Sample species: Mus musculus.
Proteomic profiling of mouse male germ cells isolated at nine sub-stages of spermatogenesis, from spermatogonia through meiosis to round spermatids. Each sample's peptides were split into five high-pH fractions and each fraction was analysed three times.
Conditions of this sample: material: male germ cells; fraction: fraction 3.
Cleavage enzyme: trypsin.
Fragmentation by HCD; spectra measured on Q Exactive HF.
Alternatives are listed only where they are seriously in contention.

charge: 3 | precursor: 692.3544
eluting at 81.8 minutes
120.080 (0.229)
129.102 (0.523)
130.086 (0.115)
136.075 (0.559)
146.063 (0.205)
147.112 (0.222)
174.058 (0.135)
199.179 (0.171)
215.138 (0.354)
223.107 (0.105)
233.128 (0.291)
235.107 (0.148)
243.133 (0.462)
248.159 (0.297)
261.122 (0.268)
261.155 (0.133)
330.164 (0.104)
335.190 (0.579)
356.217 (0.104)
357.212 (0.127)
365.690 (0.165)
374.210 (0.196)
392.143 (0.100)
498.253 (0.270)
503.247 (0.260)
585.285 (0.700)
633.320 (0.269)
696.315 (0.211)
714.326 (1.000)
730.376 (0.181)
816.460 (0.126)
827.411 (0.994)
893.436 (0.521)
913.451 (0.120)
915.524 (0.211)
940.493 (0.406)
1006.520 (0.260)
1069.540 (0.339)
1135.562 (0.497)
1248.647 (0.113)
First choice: LKDFEPYLEILESYSTK (very high)
PTMs: none | Precursor error: -4.7 ppm | Organism: Mus musculus | Measured neutral mass: 2074.041 Da | Order taken from the database: L1-D3, F4-E5
Labelled peaks:
- 120.080: imm(F)
- 129.102: y1-H2O
- 130.086: y1-NH3
- 136.075: imm(Y)
- 147.112: y1
- 215.138: int. LE-CO
- 233.128: int. PY-CO
- 243.133: int. LE
- 248.159: y2
- 261.122: int. PY
- 330.164: int. LES
- 335.190: y3
- 356.217: int. LEI
- 357.212: b3
- 365.690: b6²⁺
- 392.143: int. DFE
- 498.253: y4
- 503.247: int. EPYL
- 585.285: y5
- 633.320: b5
- 696.315: y6-H2O
- 714.326: y6
- 730.376: b6
- 827.411: y7
- 893.436: b7
- 940.493: y8
- 1006.520: b8
- 1069.540: y9
- 1135.562: b9
- 1248.647: b10